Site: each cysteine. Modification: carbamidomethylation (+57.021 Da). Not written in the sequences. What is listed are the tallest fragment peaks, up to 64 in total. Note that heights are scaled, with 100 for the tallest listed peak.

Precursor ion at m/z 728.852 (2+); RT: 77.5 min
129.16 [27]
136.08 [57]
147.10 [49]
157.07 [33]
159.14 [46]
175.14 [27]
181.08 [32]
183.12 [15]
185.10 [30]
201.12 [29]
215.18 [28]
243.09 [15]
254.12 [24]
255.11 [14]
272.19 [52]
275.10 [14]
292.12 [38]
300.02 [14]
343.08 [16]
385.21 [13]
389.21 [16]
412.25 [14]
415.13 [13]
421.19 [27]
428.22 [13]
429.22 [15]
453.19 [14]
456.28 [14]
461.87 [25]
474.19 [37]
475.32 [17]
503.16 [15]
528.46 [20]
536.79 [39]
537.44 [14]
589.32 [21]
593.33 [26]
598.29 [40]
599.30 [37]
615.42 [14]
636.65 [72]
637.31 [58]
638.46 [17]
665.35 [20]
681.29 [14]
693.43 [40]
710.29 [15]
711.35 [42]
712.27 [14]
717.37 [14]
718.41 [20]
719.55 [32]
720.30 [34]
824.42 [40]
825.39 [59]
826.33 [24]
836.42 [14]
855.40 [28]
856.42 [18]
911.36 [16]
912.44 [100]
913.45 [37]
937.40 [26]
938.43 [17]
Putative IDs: {"ALSLCGHEDWIR": 0.99}
Molecular formula: C63H97N19O19S
Intensity explained: 37%
Cleavages seen: 10 of 11
Observed mass: 1455.689 Da
Explained peaks:
y1	175.14
y3	474.19
y4	589.32
y5	718.41
y6	855.40
y6^2	428.22
y7	912.44
y8^2	536.79
y9^2	593.33
y11^2	693.43
b2	185.10
b3	272.19
b4	385.21
y3-H2O	456.28
b3-H2O	254.12
a2 or y1-H2O	157.07
p-H2O^2	719.55
immonium W	159.14
y6 M+1	856.42
y7 M+1	913.45

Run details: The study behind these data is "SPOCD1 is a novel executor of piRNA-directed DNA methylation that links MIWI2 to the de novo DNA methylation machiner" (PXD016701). Sampled organism(s): Mus musculus. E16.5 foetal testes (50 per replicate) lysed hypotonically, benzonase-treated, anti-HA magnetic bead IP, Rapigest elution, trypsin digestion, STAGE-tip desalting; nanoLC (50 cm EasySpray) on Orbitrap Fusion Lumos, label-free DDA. The sample: material: foetal testis; time: embryonic day 16.5; genotype: wild type; treatment: benzonase; extract: anti-HA immunoprecipitation. Enzymatic digestion was performed using trypsin. Spectra were acquired by HCD fragmentation; the instrument was Orbitrap Fusion Lumos. Expect fragment mass errors of up to 0.5 m/z.